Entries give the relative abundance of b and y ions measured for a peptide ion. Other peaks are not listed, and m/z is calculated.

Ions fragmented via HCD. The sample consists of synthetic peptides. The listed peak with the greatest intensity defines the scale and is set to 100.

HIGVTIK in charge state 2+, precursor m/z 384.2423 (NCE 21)
<pre>
147.113 = 91% <y1>
251.150 = 66% <b2>
508.288 = 29% <b5>
517.334 = 100% <y5>
621.372 = 27% <b6>
630.419 = 48% <y6>
</pre>

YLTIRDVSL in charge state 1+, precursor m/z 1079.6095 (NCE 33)
<pre>
277.155 = 90% <b2>
378.202 = 100% <b3>
647.388 = 84% <b5>
762.414 = 87% <b6>
948.515 = 45% <b8>
</pre>

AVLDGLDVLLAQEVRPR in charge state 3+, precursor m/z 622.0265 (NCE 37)
<pre>
171.113 = 62% <b2>
175.119 = 6% <y1>
264.174 = 2% <y4 2+>
272.172 = 21% <y2>
284.197 = 4% <b3>
328.696 = 1% <y5 2+>
392.725 = 2% <y6 2+>
399.224 = 5% <b4>
428.243 = 7% <y7 2+>
456.245 = 1% <b5>
484.785 = 13% <y8 2+>
527.341 = 15% <y4>
541.327 = 22% <y9 2+>
569.329 = 1% <b6>
590.862 = 66% <y10 2+>
648.375 = 33% <y11 2+>
656.384 = 5% <y5>
684.356 = 1% <b7>
704.917 = 9% <y12 2+>
733.428 = 100% <y13 2+>
783.425 = 2% <b8>
784.442 = 7% <y6>
790.941 = 76% <y14 2+>
847.483 = 73% <y15 2+>
855.480 = 15% <y7>
897.018 = 2% <y16 2+>
968.564 = 12% <y8>
1081.648 = 8% <y9>
1180.716 = 1% <y10>
1295.743 = 2% <y11>
</pre>

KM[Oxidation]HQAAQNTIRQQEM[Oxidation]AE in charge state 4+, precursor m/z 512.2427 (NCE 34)
<pre>
148.060 = 100% <y1>
207.102 = 1% <b3 2+>
219.098 = 40% <y2>
271.131 = 9% <b4 2+>
271.134 = 9% <b7 3+>
276.138 = 3% <b2>
306.650 = 21% <b5 2+>
342.168 = 20% <b6 2+>
342.831 = 4% <b9 3+>
366.133 = 3% <y3>
406.198 = 25% <b7 2+>
413.197 = 8% <b3>
432.559 = 3% <b11 3+>
463.219 = 22% <b8 2+>
475.246 = 12% <b12 3+>
513.743 = 20% <b9 2+>
517.932 = 34% <b13 3+>
541.255 = 4% <b4>
560.946 = 42% <b14 3+>
570.285 = 3% <b10 2+>
609.958 = 6% <b15 3+>
612.292 = 6% <b5>
648.336 = 5% <b11 2+>
683.329 = 8% <b6>
712.365 = 10% <b12 2+>
776.394 = 14% <b13 2+>
811.388 = 2% <b7>
840.915 = 22% <b14 2+>
914.433 = 2% <b15 2+>
</pre>

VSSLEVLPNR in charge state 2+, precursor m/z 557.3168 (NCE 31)
<pre>
175.119 = 6% <y1>
187.108 = 18% <b2>
274.140 = 7% <b3>
289.162 = 2% <y2>
364.208 = 1% <y6 2+>
386.215 = 73% <y3>
387.224 = 11% <b4>
420.751 = 2% <y7 2+>
499.299 = 59% <y4>
516.266 = 10% <b5>
598.367 = 87% <y5>
615.335 = 3% <b6>
727.410 = 100% <y6>
728.419 = 32% <b7>
840.494 = 25% <y7>
927.526 = 49% <y8>
1014.558 = 31% <y9>
</pre>

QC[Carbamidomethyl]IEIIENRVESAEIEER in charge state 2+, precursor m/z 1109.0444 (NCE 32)
<pre>
175.119 = 80% <y1>
289.096 = 14% <b2>
304.162 = 100% <y2>
402.181 = 12% <b3>
433.204 = 9% <y3>
531.223 = 23% <b4>
546.288 = 45% <y4>
666.331 = 46% <y11 2+>
730.852 = 9% <y12 2+>
787.394 = 9% <y13 2+>
833.400 = 48% <y7>
836.404 = 9% <b14 2+>
843.936 = 44% <y14 2+>
962.443 = 17% <y8>
1061.511 = 20% <y9>
1331.655 = 12% <y11>
1384.689 = 19% <b11>
1671.801 = 18% <b14>
1913.927 = 19% <b16>
</pre>

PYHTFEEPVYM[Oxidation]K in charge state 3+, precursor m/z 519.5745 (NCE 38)
<pre>
147.113 = 35% <y1>
199.595 = 5% <b3 2+>
250.119 = 11% <b4 2+>
261.123 = 4% <b2>
294.148 = 55% <y2>
323.653 = 9% <b5 2+>
327.170 = 59% <y5 2+>
388.174 = 25% <b6 2+>
398.182 = 58% <b3>
452.695 = 9% <b7 2+>
457.212 = 100% <y3>
499.230 = 44% <b4>
501.222 = 12% <b8 2+>
556.280 = 38% <y4>
646.298 = 17% <b5>
653.333 = 69% <y5>
775.341 = 22% <b6>
782.375 = 3% <y6>
904.384 = 15% <b7>
</pre>